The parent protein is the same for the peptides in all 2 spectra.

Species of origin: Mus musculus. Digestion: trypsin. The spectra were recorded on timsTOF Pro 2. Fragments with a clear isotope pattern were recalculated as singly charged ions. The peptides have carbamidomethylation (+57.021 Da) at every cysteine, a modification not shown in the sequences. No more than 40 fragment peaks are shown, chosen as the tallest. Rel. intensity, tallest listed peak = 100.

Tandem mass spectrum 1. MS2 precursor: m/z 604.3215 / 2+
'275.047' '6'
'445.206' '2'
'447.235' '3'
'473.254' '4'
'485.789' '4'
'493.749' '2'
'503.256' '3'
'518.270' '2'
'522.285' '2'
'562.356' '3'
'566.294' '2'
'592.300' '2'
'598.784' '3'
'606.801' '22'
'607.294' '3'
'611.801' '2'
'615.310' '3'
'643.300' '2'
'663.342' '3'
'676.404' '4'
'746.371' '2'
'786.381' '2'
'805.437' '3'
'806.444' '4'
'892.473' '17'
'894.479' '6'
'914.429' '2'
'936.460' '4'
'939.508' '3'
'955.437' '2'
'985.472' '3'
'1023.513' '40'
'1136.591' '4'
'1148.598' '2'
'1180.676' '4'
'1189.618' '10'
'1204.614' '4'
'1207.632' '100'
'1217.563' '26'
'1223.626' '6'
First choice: ALMSENSSLKK
Est. probability: 0.99
Fragment ions:
y5	562.356
y6	676.404
y7	805.437
y8	892.473
y9	1023.513
y10	1136.591
y9-H2O²⁺	503.256
prec	1207.632

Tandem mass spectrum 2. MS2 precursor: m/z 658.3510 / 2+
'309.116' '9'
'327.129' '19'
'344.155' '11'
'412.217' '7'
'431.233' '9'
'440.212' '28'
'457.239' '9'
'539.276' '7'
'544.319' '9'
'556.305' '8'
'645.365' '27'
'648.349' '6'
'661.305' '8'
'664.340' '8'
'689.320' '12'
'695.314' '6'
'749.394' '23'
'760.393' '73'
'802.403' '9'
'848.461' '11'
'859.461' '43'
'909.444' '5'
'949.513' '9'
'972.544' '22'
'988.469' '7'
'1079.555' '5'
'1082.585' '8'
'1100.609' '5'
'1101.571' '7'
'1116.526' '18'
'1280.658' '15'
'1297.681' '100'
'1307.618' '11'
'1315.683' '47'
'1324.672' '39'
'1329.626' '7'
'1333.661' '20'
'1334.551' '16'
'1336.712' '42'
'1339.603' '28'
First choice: QSQLVDTLQQR
Est. probability: 0.99
Fragment ions:
y3	431.233
y4	544.319
y5	645.365
y6	760.393
y7	859.461
y8	972.544
y9	1100.609
b3	344.155
b4	457.239
b5	556.305
y9-H2O	1082.585
b3-NH3	327.129
b4-NH3	440.212
b5-NH3	539.276

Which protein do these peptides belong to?
Uveal autoantigen with coiled-coil domains and ankyrin repeats (Uaca, Q8CGB3).

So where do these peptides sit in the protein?
ALMSENSSLKK (845-855), QSQLVDTLQQR (1347-1357).

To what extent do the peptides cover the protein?
Out of 1411 residues, 22; that is 2%.